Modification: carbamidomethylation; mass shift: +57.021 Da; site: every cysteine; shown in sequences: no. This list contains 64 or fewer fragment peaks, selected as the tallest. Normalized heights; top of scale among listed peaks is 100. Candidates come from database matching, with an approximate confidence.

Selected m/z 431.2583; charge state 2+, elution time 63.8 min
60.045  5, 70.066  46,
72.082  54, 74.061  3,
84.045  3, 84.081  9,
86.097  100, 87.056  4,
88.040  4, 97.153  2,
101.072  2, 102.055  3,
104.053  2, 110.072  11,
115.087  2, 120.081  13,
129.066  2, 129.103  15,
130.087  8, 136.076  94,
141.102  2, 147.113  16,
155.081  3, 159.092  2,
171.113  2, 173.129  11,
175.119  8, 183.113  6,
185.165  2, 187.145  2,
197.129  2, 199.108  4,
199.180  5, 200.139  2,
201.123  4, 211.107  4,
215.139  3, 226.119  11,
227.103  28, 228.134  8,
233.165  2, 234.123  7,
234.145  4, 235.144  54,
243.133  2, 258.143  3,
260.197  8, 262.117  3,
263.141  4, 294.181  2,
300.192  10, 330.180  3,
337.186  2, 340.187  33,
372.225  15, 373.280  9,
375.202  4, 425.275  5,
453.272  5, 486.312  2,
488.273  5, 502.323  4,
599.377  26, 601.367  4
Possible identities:
* VYPELLK 0.98
Modified residues: none | Chemical formula: C42H68N8O11 | Calculated monoisotopic mass: 860.5008 Da | Intensity explained: 74% | Cleavages seen: 5 of 6 | Source protein: Dynein axonemal assembly factor 5 (Dnaaf5, B9EJR8) | Protein's organism: Mus musculus | Order not fixed by the main ion series: V1-Y2
Peak assignments: immonium P 70.066, immonium V 72.082, immonium E-H2O 84.045, immonium K-NH3 84.081, immonium L/I 86.097, immonium E 102.055, y(1)-H2O+ 129.103, y(1)-NH3+ 130.087, immonium Y 136.076, y(1)+ 147.113, internal PE-CO 199.108, internal EL-CO 215.139, internal PE 227.103, a(2)+ 235.144, internal EL 243.133, y(2)+ 260.197, b(2)+ 263.141, y(5)++ 300.192, internal PEL 340.187, y(3)+ 373.280, internal PELL 453.272, y(4)+ 502.323, y(5)+ 599.377

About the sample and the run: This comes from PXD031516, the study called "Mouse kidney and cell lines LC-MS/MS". The sample analysed here came from Mus musculus. Peptides were generated by digestion with trypsin. Fragmentation was carried out by HCD.